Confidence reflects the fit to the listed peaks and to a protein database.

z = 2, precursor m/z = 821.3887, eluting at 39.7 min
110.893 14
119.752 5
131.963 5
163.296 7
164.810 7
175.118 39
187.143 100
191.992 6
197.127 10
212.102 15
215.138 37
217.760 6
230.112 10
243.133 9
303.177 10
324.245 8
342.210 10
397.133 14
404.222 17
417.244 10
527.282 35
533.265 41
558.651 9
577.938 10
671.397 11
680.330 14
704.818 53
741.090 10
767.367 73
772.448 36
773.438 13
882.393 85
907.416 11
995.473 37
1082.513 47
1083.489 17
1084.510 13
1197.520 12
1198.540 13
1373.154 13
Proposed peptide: TLQTDSIDSFETQR with an M+1 precursor 90%
Elemental formula: C68H109N19O28
Theoretical neutral mass: 1639.7689 Da
Bonds covered: 11 of 13
Protein match: Retinoblastoma-associated protein (RB1, P06400)
Organism: Homo sapiens
Observed mass: 1640.763 Da (M+1 peak)
Identified fragments:
| m/z | ion |
|---|---|
| 175.118 | y1+ |
| 187.143 | a2+ |
| 197.127 | b2-H2O+ |
| 212.102 | internal-QT-H2O |
| 215.138 | b2+ |
| 230.112 | internal-QT |
| 303.177 | y2+ |
| 404.222 | y3+ |
| 533.265 | y4+ |
| 680.330 | y5+ |
| 704.818 | y12-H2O++ |
| 767.367 | y6+ |
| 882.393 | y7+ |
| 995.473 | y8+ |
| 1082.513 | y9+ |
| 1197.520 | y10+ |

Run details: Sample: Homo sapiens. The proteins underwent trypsin digestion. Fragmentation type: HCD.